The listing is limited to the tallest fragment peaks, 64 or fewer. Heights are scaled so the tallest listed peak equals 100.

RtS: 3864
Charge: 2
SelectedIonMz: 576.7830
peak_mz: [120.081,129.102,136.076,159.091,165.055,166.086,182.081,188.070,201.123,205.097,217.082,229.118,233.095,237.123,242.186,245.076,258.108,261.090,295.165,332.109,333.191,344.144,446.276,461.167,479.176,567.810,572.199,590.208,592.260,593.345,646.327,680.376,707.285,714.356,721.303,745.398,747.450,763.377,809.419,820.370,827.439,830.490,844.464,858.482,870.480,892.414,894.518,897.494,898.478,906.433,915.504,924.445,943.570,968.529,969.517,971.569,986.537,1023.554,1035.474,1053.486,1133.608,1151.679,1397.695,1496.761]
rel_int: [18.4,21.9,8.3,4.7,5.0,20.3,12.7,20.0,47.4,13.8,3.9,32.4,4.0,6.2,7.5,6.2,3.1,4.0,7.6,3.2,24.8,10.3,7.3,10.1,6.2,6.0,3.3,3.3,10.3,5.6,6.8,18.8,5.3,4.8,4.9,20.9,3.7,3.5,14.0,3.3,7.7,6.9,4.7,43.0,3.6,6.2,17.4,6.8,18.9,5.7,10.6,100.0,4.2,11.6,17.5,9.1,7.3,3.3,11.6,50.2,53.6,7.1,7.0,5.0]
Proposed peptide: VEDESFLKW
Probability: 0.99
Mass error: +1.3 ppm
Share of listed intensity explained: 48%
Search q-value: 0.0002
From protein: HAUS augmin-like complex subunit 3 (HAUS3, Q68CZ6)
Observed mass: 1151.551 Da
Assigned peaks:
  924.445 y(7)
  1053.486 y(8)
  201.123 a(2)
  229.118 b(2)
  333.191 y(2)
  680.376 y(5)
  120.081 imm. F
  809.419 y(6)
  205.097 y(1)
  1035.474 y(8)-H2O
  344.144 b(3)
  242.186 LK internal
  446.276 y(3)
  479.176 DESF internal
  245.076 ED internal
  906.433 y(7)-H2O
  593.345 y(4)
  707.285 b(6)
  159.091 imm. W
  217.082 ES internal
  820.370 b(7)
  332.109 DES internal

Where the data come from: Taxon: Homo sapiens. Sample details: strain: C8166; material: T cell line cells; treatment: uninfected; extract: HLA class I-bound peptides (W6/32 immunoprecipitation). The analysis was done without digesting the sample with a protease. Analysis was carried out on Orbitrap Fusion Lumos.